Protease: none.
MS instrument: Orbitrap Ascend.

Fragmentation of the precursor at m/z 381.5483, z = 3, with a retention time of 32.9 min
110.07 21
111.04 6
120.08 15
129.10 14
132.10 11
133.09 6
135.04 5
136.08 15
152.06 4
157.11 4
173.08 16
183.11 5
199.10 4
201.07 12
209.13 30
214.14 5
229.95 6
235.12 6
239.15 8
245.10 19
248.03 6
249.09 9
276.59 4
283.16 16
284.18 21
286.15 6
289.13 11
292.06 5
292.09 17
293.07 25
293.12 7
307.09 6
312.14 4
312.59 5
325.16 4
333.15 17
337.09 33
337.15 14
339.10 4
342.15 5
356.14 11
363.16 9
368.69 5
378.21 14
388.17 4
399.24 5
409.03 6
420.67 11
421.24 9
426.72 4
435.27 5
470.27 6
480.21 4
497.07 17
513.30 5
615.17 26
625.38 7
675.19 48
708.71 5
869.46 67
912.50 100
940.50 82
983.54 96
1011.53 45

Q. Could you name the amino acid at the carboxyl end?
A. It is leucine or isoleucine (L/I).

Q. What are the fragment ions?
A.
y1	132.10
b2	286.15
b3	399.24
b4	470.27
b6++	378.21
b7	869.46
b8	940.50
b9	1011.53
b7-NH3++	426.72
a8	912.50
a9	983.54

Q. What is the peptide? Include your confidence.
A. RELAERNAAL - 99%

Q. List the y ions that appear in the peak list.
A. y1.

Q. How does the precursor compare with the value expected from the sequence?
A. From the calculated m/z, 381.5474, an error of +2.4 ppm follows.

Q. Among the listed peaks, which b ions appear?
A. b2, b3, b4, b6, b7, b8 and b9.

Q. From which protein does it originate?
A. TSC22 domain family protein 4 (TSC22D4, Q9Y3Q8), residues 349 to 358.